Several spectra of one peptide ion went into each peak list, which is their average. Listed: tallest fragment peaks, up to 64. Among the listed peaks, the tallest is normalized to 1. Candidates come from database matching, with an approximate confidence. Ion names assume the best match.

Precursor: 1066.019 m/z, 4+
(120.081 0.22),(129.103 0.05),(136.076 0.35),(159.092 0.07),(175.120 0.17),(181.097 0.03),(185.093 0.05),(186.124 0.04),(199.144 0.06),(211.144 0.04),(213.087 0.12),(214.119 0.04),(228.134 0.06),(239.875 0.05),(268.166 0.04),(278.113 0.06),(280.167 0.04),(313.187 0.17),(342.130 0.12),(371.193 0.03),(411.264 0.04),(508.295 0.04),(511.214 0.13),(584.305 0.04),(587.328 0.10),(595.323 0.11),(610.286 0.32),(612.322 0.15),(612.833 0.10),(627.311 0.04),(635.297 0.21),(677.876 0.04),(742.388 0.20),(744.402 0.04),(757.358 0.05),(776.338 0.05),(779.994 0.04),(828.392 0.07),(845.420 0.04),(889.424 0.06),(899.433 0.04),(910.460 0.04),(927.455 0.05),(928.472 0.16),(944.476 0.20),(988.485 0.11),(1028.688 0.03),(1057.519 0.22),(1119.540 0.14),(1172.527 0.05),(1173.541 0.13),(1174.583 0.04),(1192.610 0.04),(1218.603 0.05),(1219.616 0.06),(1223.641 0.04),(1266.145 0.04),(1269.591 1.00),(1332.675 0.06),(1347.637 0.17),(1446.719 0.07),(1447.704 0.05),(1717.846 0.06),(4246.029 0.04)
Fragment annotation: y1 = 175.12, y4 = 508.30, y5 = 595.32, y6 = 742.39, y7 = 928.47, y8 = 1057.52, y9 = 1172.53, y10 = 1269.59, y10 2+ = 635.30, b6 = 627.31, b8 = 845.42, b9 = 944.48, b22 2+ = 1192.61, b23 2+ = 1266.15, b24 2+ = 1347.64, y7-H2O = 910.46, b5-NH3 = 511.21, b6-NH3 = 610.29, b7-NH3 = 757.36, b8-NH3 = 828.39, b9-NH3 = 927.46, b12-H2O = 1223.64, int(PD-CO) = 185.09, int(NV-CO) = 186.12, int(IP) = 211.14, int(PD) = 213.09, int(NV) = 214.12, int(LN) = 228.13, int(AVP) = 268.17, int(YGG) = 278.11, int(PDE) = 342.13, int(PTVL) = 411.26, immonium F = 120.08, immonium Y = 136.08, immonium W = 159.09
Putative peptide: QN(+0.98)GLNVFAVPTVLLSN(+0.98)TPHYDTFYGGAIPDEWFSGYLR
Match probability: 80%
Lower-ranked matches: QNGLN(+0.98)VFAVPTVLLSN(+0.98)TPHYDTFYGGAIPDEWFSGYLR [10%]
Localization is not certain.
From protein: Pyridoxine/pyridoxal/pyridoxamine kinase (pdxK, P40191)
Residues: 41-78

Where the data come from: The sample was obtained from Escherichia coli. Spectra were acquired by HCD fragmentation.